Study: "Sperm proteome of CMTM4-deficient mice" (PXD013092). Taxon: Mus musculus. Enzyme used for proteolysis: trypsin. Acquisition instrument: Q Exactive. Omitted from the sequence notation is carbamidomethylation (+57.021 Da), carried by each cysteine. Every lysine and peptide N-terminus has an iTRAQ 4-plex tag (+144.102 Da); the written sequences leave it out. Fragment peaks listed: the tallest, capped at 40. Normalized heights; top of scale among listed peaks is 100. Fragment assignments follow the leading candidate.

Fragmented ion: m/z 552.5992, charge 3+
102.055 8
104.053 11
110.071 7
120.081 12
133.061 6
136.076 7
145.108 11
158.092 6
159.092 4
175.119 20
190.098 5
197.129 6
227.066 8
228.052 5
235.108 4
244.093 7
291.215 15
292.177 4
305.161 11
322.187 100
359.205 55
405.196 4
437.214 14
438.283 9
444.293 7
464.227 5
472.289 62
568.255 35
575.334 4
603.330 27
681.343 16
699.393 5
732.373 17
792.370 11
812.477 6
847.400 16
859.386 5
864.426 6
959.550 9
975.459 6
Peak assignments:
102.055 → Imm-E
104.053 → Imm-M
120.081 → Imm-F
145.108 → intact tag
158.092 → y1-NH3
175.119 → y1
244.093 → internal N(deam)Q
305.161 → y2-NH3
322.187 → y2
359.205 → b2
437.214 → y3
444.293 → a3
472.289 → b3
568.255 → y4
575.334 → a4
603.330 → b4
681.343 → y5
732.373 → b5
792.370 → y6-NH3
847.400 → b6
975.459 → b7
Proposed sequence: VDIMEN(deam)QIMDFR
Match confidence: secure
Could also be: none
Chemical formula: C68[13C]3H114N17[15N]O23S2 | Calculated monoisotopic mass: 1654.7817 Da | Backbone bonds with an ion: 10 of 11 | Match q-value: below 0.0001 | Source protein: Glutathione S-transferase Mu 5 (Gstm5, P48774) | Precursor neutral mass: 1654.776 Da | Residues whose order the peaks leave open: V1-D2